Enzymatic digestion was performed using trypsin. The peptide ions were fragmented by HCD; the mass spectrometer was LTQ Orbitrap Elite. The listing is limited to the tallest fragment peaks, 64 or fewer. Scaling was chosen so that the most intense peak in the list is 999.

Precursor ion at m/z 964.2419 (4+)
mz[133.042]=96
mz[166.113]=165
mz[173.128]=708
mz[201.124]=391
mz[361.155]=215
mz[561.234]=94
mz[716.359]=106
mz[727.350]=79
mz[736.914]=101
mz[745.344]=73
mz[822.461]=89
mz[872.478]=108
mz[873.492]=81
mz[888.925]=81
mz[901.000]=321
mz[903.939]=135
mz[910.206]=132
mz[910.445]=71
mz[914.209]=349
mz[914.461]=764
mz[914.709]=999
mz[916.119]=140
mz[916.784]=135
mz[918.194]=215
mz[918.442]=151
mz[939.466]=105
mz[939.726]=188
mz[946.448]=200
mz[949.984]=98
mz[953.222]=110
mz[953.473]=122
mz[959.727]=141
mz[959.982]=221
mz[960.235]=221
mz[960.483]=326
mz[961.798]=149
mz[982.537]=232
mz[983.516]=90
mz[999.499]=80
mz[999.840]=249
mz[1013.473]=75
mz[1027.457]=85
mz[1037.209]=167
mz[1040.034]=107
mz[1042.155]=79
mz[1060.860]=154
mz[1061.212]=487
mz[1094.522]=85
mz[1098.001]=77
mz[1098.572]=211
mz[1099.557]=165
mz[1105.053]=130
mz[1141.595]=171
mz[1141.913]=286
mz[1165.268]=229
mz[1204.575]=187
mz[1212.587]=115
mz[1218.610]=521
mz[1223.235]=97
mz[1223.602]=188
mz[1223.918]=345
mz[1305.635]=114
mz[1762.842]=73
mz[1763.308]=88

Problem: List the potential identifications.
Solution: TVC(cam)AELALLHHWSQEDYGTAVYIAPIQEIVDRR (confidence 0.99)

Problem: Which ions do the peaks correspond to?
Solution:
166.113 y2^2
736.914 y12^2
872.478 y15^2
901.000 y16^2
982.537 y17^2
1040.034 y18^2
916.119 y23^3
961.798 y24^3
999.499 y25^3
1037.209 y26^3
1060.860 y27^3
1098.572 y28^3
1141.595 y29^3
1165.268 y30^3
1218.610 y31^3
914.209 y31^4
201.124 b2
361.155 b3
561.234 b5
745.344 b7
716.359 b12^2
1027.457 b17^2
910.445 b24^3
727.350 b7-H2O
1098.001 b19-NH3^2
173.128 a2
959.727 parent-H2O^4
959.982 parent-NH3^4
133.042 imm(C(cam))
914.461 y31^4+i
914.709 y31^4+2i
960.235 parent-NH3^4+i
960.483 parent-NH3^4+2i
999.840 y25^3+i